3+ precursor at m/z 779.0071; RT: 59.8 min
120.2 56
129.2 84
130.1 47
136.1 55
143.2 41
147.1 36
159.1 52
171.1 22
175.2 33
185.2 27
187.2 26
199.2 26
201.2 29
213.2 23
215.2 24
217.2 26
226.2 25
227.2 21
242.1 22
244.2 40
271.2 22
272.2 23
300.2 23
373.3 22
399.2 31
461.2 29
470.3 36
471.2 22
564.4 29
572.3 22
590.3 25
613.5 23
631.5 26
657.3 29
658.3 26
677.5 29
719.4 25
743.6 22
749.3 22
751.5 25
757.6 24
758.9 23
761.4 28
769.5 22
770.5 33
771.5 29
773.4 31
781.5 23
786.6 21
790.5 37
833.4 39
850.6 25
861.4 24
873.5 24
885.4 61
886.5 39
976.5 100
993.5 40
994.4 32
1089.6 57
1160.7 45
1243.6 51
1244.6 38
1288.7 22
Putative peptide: (cam)-LHYWLDWGDVC(cam)NEENAEK
Confidence: weak
Next best: LH(cam)YWLDWGDVC(cam)NEENAEK [very weak]
Localization is not certain.
Measured neutral mass: 2333.999 Da
What each peak is under the best match: y1 at 147.1; y4 at 461.2; y5 at 590.3; y6 at 719.4; y7 at 833.4; y8 at 993.5; b1 at 171.1; b4 at 657.3; b5 at 770.5; b6 at 885.4; b9 at 1243.6; b13(2+) at 873.5; y1-H2O at 129.2; y5-H2O at 572.3; b9-H2O(2+) at 613.5; a1 at 143.2; precursor-H2O(3+) at 773.4; imm Y at 136.1; imm W at 159.1; b6 iso1 at 886.5; y8 iso1 at 994.4; b9 iso1 at 1244.6

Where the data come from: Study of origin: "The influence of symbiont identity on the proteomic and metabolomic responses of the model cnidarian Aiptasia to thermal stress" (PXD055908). The sample was sourced from Exaiptasia diaphana. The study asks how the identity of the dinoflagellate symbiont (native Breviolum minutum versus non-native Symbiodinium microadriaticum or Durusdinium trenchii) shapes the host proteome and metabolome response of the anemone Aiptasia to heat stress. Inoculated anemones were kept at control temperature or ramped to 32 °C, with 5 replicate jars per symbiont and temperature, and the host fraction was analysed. The digest was prepared with trypsin. MS/MS on Orbitrap Fusion Lumos, fragmentation by HCD. Fragment m/z values are accurate only to about 0.5.